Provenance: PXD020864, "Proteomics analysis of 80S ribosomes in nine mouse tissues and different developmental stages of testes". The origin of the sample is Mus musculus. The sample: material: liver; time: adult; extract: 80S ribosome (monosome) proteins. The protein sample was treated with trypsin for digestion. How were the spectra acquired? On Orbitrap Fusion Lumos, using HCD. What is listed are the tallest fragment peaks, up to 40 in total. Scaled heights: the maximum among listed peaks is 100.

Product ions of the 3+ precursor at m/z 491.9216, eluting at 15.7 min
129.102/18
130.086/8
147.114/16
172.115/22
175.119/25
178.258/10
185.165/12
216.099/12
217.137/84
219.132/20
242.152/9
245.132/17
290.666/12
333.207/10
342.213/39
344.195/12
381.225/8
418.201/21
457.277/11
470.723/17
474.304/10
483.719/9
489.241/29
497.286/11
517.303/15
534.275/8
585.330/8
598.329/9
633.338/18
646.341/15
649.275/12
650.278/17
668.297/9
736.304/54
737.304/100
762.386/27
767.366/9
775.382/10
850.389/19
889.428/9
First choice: KSQLQNEEELQK
Reliability: 99%
Mods: none | Precursor error: -2.8 ppm | Intensity explained: 18% | Backbone bonds with an ion: 7 of 11 | Observed mass: 1472.743 Da | Residues the ladder does not order: K1-Q3, E9-Q11
Ion assignments:
- y1-H2O, 129.102
- y1-NH3, 130.086
- y1, 147.114
- b3, 344.195
- b4, 457.277
- b8-NH3^2, 470.723
- y4, 517.303
- b5, 585.330
- y5, 646.341
- y6, 775.382
- y7, 889.428
Probably mixed in: RKPDTIEVQQMK/3 at m/z 491.60, with b4 497.286, y4 534.275, b5 598.329, y5 633.338, y6 762.386